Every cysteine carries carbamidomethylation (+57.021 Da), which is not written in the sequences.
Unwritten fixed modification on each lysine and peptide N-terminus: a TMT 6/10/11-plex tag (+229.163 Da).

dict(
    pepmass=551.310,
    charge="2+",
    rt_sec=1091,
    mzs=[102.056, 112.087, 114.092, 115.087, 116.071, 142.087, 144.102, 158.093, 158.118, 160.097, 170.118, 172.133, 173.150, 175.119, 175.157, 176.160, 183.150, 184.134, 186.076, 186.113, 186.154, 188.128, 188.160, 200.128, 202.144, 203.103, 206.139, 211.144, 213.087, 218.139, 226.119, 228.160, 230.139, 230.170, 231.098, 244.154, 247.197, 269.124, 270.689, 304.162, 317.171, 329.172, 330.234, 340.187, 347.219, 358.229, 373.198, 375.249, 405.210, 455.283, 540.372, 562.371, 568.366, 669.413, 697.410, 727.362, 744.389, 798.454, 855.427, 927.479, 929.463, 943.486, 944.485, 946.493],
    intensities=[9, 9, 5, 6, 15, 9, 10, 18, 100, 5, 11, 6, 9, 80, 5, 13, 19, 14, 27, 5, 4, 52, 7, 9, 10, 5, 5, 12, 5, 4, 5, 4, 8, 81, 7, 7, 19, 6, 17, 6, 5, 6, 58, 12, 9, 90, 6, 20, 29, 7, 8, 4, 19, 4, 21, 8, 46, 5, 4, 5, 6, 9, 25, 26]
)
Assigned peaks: 102.06: immonium E, 112.09: immonium R-NH3, 158.09: y1-NH3, 175.12: y1, 230.17: intact tag, 304.16: y2, 330.23: a1, 340.19: PIE internal, 358.23: b1, 405.21: y3, 455.28: b2, 540.37: a3, 568.37: b3, 669.41: a4, 697.41: b4, 727.36: y6-NH3, 744.39: y6, 798.45: b5
Rank 1: QPIETER
Estimated probability: 99%
Modifications: only the fixed ones | Chemical formula: C44[13C]4H81N12[15N]O16 | Calculated monoisotopic mass: 1100.6029 Da | Intensity explained: 47% | Backbone bonds with an ion: 6 of 6

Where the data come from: Sample species: Mus musculus. Experimental condition: strain: C57BL/6 background; material: tibialis anterior muscle; health: mixed: healthy and Duchenne muscular dystrophy models; time: 80 weeks of age; multiplexed genotypes: wild type, mdx, mdx52 (3 mice each); fraction: IEF fraction 53. The peptides come from proteins digested with trypsin. Fragment spectra were generated by HCD and measured on Q Exactive.